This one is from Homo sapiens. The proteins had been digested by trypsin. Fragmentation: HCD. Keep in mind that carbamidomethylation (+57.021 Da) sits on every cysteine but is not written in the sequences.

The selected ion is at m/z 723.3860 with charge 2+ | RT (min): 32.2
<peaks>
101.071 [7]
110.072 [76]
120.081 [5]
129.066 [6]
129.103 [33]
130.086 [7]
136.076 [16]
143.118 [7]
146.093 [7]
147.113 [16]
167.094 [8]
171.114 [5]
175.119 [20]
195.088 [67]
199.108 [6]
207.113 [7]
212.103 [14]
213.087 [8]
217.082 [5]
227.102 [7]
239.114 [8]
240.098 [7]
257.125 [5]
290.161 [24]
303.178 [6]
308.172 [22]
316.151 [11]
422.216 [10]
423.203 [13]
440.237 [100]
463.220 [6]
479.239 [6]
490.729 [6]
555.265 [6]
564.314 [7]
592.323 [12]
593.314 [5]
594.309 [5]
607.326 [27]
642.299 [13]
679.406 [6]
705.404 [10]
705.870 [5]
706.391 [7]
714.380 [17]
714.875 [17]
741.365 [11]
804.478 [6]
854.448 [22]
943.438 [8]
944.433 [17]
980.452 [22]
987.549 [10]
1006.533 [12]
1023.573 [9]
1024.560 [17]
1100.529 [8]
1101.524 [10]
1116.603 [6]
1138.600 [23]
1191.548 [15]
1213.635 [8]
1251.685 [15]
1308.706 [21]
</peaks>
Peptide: HGLNGILVSN(+0.98)HGAR - confident, 99%
Mods: deamidation on N10
Monoisotopic mass: 1444.7535 Da
Precursor error: +2.7 ppm
Share of listed intensity explained: 61%
Cleavages seen: 12 of 13
Taxon: Homo sapiens
Precursor neutral mass: 1444.757 Da
Residues whose order the peaks leave open: G12-A13
Identified fragments: GA-28 internal at 101.071, immonium H at 110.072, GA internal at 129.066, GL-28 internal at 143.118, a2 at 167.094, GL internal at 171.114, y1 at 175.119, b2 at 195.088, b3-18 at 290.161, y3 at 303.178, b3 at 308.172, b4 at 422.216, y4 at 440.237, b5 at 479.239, y5 at 555.265, b6 at 592.323, y6 at 642.299, b7 at 705.404, parent-18^2 at 714.380, parent-17^2 at 714.875, y7 at 741.365, b8 at 804.478, y8 at 854.448, b10 at 1006.533, y10 at 1024.560, y11 at 1138.600, y12 at 1251.685, y13 at 1308.706